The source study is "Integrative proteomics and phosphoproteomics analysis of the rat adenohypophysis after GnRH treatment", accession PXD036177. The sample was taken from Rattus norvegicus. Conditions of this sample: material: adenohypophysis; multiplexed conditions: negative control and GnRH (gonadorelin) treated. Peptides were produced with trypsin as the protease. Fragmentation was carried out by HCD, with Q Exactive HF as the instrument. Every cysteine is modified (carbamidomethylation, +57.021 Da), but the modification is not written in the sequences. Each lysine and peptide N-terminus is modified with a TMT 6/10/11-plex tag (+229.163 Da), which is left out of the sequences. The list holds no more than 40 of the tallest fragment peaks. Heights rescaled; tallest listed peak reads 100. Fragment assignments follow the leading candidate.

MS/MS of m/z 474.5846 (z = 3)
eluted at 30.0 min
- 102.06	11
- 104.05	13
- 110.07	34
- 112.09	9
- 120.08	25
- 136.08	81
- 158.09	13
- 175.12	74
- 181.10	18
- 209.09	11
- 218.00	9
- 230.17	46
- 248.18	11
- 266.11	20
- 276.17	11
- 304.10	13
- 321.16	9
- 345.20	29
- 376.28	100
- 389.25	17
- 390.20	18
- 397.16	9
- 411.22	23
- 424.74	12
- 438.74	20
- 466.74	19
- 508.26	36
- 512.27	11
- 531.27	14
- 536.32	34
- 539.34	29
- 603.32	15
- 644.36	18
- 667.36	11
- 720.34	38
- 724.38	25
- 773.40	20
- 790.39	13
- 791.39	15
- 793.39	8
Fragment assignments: 376.28 y1 +K | 539.34 y2 +Y | 345.20 b1 +D | 508.26 b2 +Y | 720.34 b4 +PD | 136.08 Y immonium | 230.17 whole tag
Best candidate: DYPDYYK
Estimated confidence: confident
Chemical formula: C62[13C]8H98N10[15N]2O19
Calculated monoisotopic mass: 1420.7280 Da
Error: +2.8 ppm
Share of listed intensity explained: 38%
Neutral mass: 1420.732 Da
Order not shown by the fragments: P3-D4